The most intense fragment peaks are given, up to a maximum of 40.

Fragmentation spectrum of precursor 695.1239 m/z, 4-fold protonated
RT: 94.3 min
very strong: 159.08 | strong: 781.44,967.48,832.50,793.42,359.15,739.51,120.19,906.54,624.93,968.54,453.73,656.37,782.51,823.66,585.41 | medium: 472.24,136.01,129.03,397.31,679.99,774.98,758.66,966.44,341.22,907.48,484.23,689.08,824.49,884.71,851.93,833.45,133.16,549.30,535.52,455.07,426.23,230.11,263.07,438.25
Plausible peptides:
#1 KPLLNSGAWFDATQNDLLHAILPSR (99%)
Formula: C126H197N35O36 | Monoisotopic mass: 2776.4660 Da | Matched intensity: 69% | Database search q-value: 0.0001 | From protein: TRAF-type zinc finger domain-containing protein 1 (trafd1.L, A0A1L8I1A6) | Position in protein: 142-166 | Protein's organism: Xenopus laevis | Order not shown by the fragments: K1-A8, N15-L17, P23-R25
Peak assignments: 359.15 (y3) | 472.24 (y4) | 585.41 (y5) | 656.37 (y6) | 793.42 (y7) | 397.31 (y7++) | 906.54 (y8) | 624.93 (y11++) | 689.08 (y12++) | 739.51 (y13++) | 774.98 (y14++) | 832.50 (y15++) | 781.44 (b8) | 967.48 (b9) | 484.23 (b9++) | 341.22 (y3-H2O) | 679.99 (y12-H2O++) | 120.19 (immonium F) | 159.08 (immonium W) | 782.51 (b8 isotope) | 907.48 (y8 isotope) | 968.54 (b9 isotope)

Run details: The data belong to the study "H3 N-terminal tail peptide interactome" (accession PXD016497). Sample from Xenopus laevis. The sample: material: egg extract; extract: biotinylated H3.3 N-terminal tail peptide pull-down, streptavidin beads. Protein cleavage by trypsin. Instrument: Orbitrap Fusion, HCD. The fragment scans are low resolution (about ±0.5 m/z).